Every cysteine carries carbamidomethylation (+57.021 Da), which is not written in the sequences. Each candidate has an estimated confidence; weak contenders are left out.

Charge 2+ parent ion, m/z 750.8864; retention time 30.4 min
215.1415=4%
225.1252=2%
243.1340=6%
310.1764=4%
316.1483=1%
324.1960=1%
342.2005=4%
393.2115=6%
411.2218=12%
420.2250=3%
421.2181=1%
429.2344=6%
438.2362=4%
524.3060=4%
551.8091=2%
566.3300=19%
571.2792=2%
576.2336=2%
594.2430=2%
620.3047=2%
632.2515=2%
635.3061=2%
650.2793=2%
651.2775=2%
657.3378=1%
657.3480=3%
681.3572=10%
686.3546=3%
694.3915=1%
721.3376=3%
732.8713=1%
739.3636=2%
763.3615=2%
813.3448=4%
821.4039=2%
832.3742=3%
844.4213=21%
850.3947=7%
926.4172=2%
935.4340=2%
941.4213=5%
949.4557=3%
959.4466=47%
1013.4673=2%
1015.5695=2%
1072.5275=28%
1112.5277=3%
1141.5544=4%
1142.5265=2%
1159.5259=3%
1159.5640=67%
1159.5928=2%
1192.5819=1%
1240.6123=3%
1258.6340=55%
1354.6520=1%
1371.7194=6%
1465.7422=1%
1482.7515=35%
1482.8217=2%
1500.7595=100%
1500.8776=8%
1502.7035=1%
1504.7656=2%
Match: EIVSIDYDKQYK
How sure: 0.99
Modifications: none | Share of listed intensity explained: 77% | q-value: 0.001 | Source protein: Uncharacterized protein (D1632_14600, A0A3M7L867) | Position in protein: 43-54 | Organism: Chryseobacterium nematophagum | Observed mass: 1499.758 Da | Termini: one end was not made by the enzyme
Ion assignments: 1500.7595 [precursor], 1159.5640 [y9], 1258.6340 [y10], 959.4466 [y7], 1072.5275 [y8], 844.4213 [y6], 566.3300 [y4], 411.2218 [b4-H2O], 681.3572 [y5], 1371.7194 [y11], 243.1340 [b2], 429.2344 [b4], 524.3060 [b5-H2O], 342.2005 [b3], 215.1415 [a2], 310.1764 [y2], 1141.5544 [y9-H2O], 438.2362 [y3], 420.2250 [y3-H2O], 1240.6123 [y10-H2O], 657.3480 [b6], 571.2792 [y9-H2O(2+)], 225.1252 [b2-H2O], 1142.5265 [y9-NH3], 935.4340 [b8], 316.1483 [int. SID], 1354.6520 [b11], 324.1960 [b3-H2O]

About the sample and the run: This sample is of Chryseobacterium nematophagum origin. Conditions of this sample: material: culture supernatant (secreted proteins); time: overnight culture; extract: TCA precipitation. The sample was digested using trypsin. These spectra were measured on timsTOF HT.